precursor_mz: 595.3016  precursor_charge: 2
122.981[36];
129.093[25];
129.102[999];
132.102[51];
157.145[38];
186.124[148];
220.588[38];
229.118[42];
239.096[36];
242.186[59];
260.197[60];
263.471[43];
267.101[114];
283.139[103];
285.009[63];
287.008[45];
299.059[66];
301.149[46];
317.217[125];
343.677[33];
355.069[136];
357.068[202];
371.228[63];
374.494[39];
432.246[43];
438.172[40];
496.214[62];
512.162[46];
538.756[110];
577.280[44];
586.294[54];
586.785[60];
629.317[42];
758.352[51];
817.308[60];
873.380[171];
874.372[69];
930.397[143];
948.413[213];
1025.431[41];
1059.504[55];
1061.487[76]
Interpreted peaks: 132.102 = y1; 260.197 = y2; 317.217 = y3; 432.246 = y4; 948.413 = y8; 1061.487 = y9; 242.186 = b2; 371.228 = b3; 629.317 = b5; 758.352 = b6; 873.380 = b7; 930.397 = b8; 586.294 = parent-H2O²⁺; 586.785 = parent-NH3²⁺; 301.149 = DGK internal
Proposed sequence: KLEEEEDGKL
Chance of being right: 99%
Modified residues: none
Precursor error: +1.0 ppm
Intensity explained: 32%
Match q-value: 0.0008
Measured neutral mass: 1188.589 Da
Order not fixed by the main ion series: none

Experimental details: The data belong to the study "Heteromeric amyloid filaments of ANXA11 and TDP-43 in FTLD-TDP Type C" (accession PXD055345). Source organism: Homo sapiens. Sarkosyl-insoluble filaments, HFIP disassembly, urea, reduction/alkylation, chymotrypsin digestion, STAGE-tip fractionation (5-60% MeCN), nanoLC C18, Q Exactive Plus, DDA top15. Recorded for this sample: material: prefrontal cortex, sarkosyl-insoluble filament extract; clinical group: FTLD-TDP type C; extract: sarkosyl-insoluble, chymotrypsin digest; fraction: 5. Digestion: chymotrypsin. Fragment spectra were generated by HCD and measured on Q Exactive Plus.